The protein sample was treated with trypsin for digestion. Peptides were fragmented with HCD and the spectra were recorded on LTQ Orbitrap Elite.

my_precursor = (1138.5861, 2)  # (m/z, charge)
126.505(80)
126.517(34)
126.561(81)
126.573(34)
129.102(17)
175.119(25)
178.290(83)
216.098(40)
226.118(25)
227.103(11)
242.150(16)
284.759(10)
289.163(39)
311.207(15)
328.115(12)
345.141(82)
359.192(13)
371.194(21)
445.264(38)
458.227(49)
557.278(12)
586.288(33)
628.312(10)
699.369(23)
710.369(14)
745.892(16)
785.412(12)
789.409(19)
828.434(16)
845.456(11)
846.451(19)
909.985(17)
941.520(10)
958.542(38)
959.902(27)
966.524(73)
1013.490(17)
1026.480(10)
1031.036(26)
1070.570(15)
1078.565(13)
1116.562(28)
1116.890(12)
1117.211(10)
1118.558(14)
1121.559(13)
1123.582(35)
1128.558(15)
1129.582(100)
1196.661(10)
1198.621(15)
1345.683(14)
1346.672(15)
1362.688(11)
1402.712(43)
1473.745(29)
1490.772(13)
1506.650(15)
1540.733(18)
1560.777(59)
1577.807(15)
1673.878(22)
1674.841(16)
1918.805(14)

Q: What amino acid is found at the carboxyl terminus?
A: Arginine (R)

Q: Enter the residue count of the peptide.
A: Residue count: 21.

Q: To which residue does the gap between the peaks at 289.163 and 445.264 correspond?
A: Delta = 156.101; match: arginine (R) (residue mass 156.101).

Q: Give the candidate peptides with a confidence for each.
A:
- SQELQISAGFQELSLAERGGR [99%]

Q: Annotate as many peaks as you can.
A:
- y1+, 175.119
- b2+, 216.098
- internal-LQ, 242.150
- y3+, 289.163
- b3-NH3+, 328.115
- b3+, 345.141
- internal-QEL, 371.194
- y4+, 445.264
- b4+, 458.227
- y5-NH3+, 557.278
- b5+, 586.288
- y6-NH3+, 628.312
- b6+, 699.369
- y13++, 710.369
- y14++, 745.892
- y15++, 789.409
- y8-NH3+, 828.434
- y8+, 845.456
- y17++, 909.985
- y9-NH3+, 941.520
- y9+, 958.542
- y18++, 966.524
- y19++, 1031.036
- y10-NH3+, 1070.570
- p-H2O++, 1129.582
- y11-NH3+, 1198.621
- y12-NH3+, 1345.683
- y13-NH3+, 1402.712
- y14-NH3+, 1473.745
- y14+, 1490.772
- y15-NH3+, 1560.777
- y15+, 1577.807
- y16-NH3+, 1673.878